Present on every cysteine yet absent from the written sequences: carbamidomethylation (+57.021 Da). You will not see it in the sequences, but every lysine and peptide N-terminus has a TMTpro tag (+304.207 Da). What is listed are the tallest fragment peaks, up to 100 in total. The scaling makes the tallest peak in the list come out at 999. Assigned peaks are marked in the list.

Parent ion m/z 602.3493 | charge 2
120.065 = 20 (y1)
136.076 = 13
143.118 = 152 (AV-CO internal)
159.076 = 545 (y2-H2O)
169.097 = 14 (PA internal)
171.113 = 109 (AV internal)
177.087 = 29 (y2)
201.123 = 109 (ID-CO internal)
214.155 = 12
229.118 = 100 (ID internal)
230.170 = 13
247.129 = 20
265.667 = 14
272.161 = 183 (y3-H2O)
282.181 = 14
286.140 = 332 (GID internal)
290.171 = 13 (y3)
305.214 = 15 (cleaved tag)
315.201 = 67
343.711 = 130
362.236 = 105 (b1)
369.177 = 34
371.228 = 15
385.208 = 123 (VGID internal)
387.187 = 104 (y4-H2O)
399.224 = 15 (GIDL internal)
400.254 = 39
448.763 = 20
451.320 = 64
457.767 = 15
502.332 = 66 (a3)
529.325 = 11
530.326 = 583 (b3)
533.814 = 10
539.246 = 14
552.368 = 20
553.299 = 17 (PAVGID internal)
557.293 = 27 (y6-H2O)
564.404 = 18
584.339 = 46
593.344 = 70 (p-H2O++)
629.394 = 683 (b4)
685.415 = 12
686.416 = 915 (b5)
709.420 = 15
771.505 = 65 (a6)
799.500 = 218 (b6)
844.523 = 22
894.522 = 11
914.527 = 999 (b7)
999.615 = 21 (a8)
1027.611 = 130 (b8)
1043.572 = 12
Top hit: GPAVGIDLGT - 99%
Modifications: only the fixed ones
Chemical formula: C47[13C]7H91N11[15N]2O17
Calculated monoisotopic mass: 1202.6831 Da
Explained intensity: 90%
Protein match: Heat shock cognate 71 kDa protein (Hspa8, P63017)
Taxon: Mus musculus
Specificity: one end was not made by the enzyme

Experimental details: organism=Mus musculus. Sample conditions: extract: streptavidin-enriched biotinylated proteins; fraction: fraction 4. Protease: trypsin. The spectra were recorded with HCD fragmentation.